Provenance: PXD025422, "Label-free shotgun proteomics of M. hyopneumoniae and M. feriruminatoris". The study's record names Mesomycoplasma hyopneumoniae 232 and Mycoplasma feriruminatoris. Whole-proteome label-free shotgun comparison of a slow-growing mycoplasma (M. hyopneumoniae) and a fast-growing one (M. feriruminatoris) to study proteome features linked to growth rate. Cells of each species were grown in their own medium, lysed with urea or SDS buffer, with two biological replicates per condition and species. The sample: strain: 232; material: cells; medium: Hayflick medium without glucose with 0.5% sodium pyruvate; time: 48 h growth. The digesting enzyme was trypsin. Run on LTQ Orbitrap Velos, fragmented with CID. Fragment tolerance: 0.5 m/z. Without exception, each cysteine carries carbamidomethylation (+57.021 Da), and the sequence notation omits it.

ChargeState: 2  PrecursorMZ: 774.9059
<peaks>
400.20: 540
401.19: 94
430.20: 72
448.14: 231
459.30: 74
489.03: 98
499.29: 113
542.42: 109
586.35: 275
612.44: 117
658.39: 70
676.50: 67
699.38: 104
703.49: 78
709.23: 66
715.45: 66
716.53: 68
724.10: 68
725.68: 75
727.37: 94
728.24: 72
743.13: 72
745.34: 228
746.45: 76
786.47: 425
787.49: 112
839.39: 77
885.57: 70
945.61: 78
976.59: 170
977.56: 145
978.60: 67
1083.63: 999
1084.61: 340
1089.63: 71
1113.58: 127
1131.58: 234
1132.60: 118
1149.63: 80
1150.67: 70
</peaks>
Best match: SGYGTPTVSISVPQR
Posterior probability: 99%
Alternative assignments: none close
Calculated monoisotopic mass: 1547.7944 Da
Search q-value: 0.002
Source protein: Endo-1,4-beta-glucanase (celM, Q601F0)
Residues the ladder does not order: S1-T5, P6-T7, P13-R15
Ions assigned: 400.20: y3, 401.19: y3 13C, 448.14: b5-H2O, 499.29: y4, 542.42: y10 2+, 586.35: y5, 612.44: y12-H2O 2+, 699.38: y6, 745.34: b8-H2O, 746.45: b8-H2O 13C, 786.47: y7, 787.49: y7 13C, 885.57: y8, 945.61: b10-H2O, 1083.63: y10, 1084.61: y10 13C, 1131.58: b12-H2O, 1132.60: b12-H2O 13C, 1149.63: b12, 1150.67: b12 13C